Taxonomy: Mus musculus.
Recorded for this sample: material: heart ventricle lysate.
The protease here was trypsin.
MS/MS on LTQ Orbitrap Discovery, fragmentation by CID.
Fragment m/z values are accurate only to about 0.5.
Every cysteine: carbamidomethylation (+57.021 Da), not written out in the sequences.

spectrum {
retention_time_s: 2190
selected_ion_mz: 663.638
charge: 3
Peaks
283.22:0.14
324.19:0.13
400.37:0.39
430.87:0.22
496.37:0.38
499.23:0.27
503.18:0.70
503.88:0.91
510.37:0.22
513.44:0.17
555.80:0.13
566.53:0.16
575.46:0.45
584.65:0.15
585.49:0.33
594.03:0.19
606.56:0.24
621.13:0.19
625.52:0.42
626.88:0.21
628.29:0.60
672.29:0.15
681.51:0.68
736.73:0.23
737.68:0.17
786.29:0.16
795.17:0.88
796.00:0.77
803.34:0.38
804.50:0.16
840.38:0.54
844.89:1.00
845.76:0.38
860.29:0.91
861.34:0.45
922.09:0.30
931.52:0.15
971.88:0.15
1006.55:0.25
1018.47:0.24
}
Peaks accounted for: 496.37: y4; 803.34: y6 +FC; 860.29: y7 +G; 430.87: y7^2+; 931.52: y8 +A; 1018.47: y9 +S; 575.46: y10^2+ +M; 681.51: y12^2+ +PD; 795.17: y14^2+ +VE; 844.89: y15^2+ +V; 606.56: y16^3+ +K; 625.52: y17^3+ +G; 499.23: b5; 628.29: b6 +E; 840.38: b8 +PD; 594.03: b12^2+; 922.09: b17^2+; 672.29: y12-H2O^2+; 283.22: b3-H2O; 584.65: b12-H2O^2+; 786.29: y6-NH3 or y14-H2O^2+; 804.50: y6 isotope; 861.34: y7 isotope
Peptide candidates:
* DGKVVEPDMSAGFCPDHK (confidence 0.99)
Molecular formula: C84H129N23O29S2
Calculated mass: 1987.8768 Da
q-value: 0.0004
From protein: Ryanodine receptor 2 (Ryr2, E9Q401)
Taxon: Mus musculus
Neutral mass: 1987.892 Da
Residues the ladder does not order: P7-D8, F13-C14, P15-H17